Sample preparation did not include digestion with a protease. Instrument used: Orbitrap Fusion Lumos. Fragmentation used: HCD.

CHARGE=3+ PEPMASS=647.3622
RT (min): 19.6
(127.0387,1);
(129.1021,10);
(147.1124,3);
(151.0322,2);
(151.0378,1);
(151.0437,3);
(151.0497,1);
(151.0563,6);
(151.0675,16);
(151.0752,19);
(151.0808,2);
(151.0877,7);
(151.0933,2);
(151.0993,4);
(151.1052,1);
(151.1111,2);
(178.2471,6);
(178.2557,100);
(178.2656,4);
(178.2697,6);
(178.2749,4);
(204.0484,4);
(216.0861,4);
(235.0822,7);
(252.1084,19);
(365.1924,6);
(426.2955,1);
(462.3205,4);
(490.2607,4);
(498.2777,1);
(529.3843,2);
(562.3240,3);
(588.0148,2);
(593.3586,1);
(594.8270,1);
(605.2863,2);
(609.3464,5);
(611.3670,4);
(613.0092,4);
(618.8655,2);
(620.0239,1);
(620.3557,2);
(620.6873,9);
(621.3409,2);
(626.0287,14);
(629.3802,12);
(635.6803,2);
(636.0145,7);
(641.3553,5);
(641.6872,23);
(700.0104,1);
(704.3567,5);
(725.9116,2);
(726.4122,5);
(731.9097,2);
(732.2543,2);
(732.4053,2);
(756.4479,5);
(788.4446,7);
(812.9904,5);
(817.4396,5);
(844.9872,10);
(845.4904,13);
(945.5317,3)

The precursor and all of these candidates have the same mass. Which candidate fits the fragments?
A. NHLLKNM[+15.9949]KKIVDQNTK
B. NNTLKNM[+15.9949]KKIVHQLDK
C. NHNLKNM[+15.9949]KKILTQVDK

A
Matches among the b and y ions: 15 for A, 1 for B and 4 for C.

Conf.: 0.99
Fragment ions: 129.1021 -> y1-18, 147.1124 -> y1, 235.0822 -> b2-17, 252.1084 -> b2, 365.1924 -> b3, 490.2607 -> y4, 498.2777 -> b8(2+), 562.3240 -> b9(2+), 605.2863 -> y5, 609.3464 -> y15(3+), 618.8655 -> b10(2+), 626.0287 -> prec-64(3+), 641.3553 -> prec-18(3+), 641.6872 -> prec-17(3+), 704.3567 -> y6, 725.9116 -> b12(2+), 731.9097 -> y12(2+), 732.4053 -> y12(2+) iso1, 756.4479 -> y13-64(2+), 788.4446 -> y13(2+), 812.9904 -> y14-64(2+), 817.4396 -> y7, 844.9872 -> y14(2+), 845.4904 -> y14(2+) iso1, 945.5317 -> y8